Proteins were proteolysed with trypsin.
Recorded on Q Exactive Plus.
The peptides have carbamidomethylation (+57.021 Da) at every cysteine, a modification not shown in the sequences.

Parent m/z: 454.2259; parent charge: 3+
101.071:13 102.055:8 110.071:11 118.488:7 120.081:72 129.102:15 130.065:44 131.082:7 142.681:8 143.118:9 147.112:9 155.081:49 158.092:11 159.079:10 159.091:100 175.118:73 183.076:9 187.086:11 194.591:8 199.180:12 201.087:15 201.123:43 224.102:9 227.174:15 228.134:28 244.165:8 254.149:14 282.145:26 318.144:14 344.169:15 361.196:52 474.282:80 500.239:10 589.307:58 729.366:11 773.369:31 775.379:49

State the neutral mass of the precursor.
By the relation M = (m/z − 1.00728) × 3, M is 1359.656 Da.

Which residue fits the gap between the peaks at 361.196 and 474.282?
The residue mass of leucine or isoleucine (L/I) is 113.084, which matches the gap of 113.086.

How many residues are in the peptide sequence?
11 residues long.

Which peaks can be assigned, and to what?
175.118 y(1) +R, 361.196 y(2) +W, 474.282 y(3) +L, 589.307 y(4) +D, 775.379 y(5) +W, 201.087 b(2) +EA, 158.092 y(1)-NH3, 344.169 y(2)-NH3, 183.076 b(2)-H2O, 282.145 b(3)-H2O, 102.055 a(1), 228.134 int(VQ), 101.071 immonium Q, 159.091 immonium W

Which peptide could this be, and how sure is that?
1. EAVQGTWDLWR 0.99